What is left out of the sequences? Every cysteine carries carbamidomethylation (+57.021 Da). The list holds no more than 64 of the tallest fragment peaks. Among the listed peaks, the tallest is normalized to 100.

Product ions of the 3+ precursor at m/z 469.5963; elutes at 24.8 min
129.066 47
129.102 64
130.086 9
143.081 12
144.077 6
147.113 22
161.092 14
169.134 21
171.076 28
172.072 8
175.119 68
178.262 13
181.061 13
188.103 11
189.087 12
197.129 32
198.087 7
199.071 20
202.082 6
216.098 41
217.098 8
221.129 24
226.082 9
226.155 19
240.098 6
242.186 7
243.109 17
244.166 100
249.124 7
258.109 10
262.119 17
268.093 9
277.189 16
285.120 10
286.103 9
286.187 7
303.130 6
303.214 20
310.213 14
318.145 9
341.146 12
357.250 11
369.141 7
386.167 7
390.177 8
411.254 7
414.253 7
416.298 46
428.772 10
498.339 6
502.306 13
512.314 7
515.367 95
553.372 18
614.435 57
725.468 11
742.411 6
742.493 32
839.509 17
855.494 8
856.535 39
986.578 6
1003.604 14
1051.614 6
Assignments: y(4) (515.37), y(1) (175.12), y(5) (614.44), y(3) (416.30), b(2) (216.10), y(7) (856.54), y(6) (742.49), int(ST-18) (171.08), int(TF-28) (221.13), y(2) (303.21), b(2)-17 (199.07), int(NQ) (243.11), int(FN) (262.12), y(7)-17 (839.51), y(8) (1003.60), int(ST-28) (161.09), y(8)^2 (502.31), int(ST) (189.09), a(2) (188.10), y(6)-17 (725.47), y(7)^2 (428.77), b(3)-18 (285.12), b(3)-17 (286.10), int(FNQ) (390.18), b(4)-18 (386.17), y(2)-17 (286.19), int(TF) (249.12), b(2)-18 (198.09), b(3) (303.13), int(NS) (202.08), y(4)-17 (498.34), y(8)-17 (986.58)
Sequence: TNSTFNQVVLKR, high
PTMs: none; Explained intensity: 56%; Source protein: Large ribosomal subunit protein eL18 (RPL18, Q07020); Residues: 39-50; Stretches of unproven order: T1-N2
Probably co-isolated: KLNKEELPVIPK (3+), giving y(1) (147.11), b(2) (242.19), y(2) (244.17), y(3) (357.25), y(5) (553.37), b(6) (742.41), b(7) (855.49), b(9) (1051.61)

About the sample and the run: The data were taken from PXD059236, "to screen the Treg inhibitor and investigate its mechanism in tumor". Sample: Homo sapiens. Sample details: strain: HEK293T expressing RUNX1-Clu-Myc; genotype: overexpression of RUNX1-Clu-Myc; treatment: MG132 then Lanatoside C; dose: MG132 5 µM; time: MG132 1 h, then Lanatoside C 6 h. The enzyme used for digestion was trypsin. Acquisition: HCD on Orbitrap Fusion Lumos.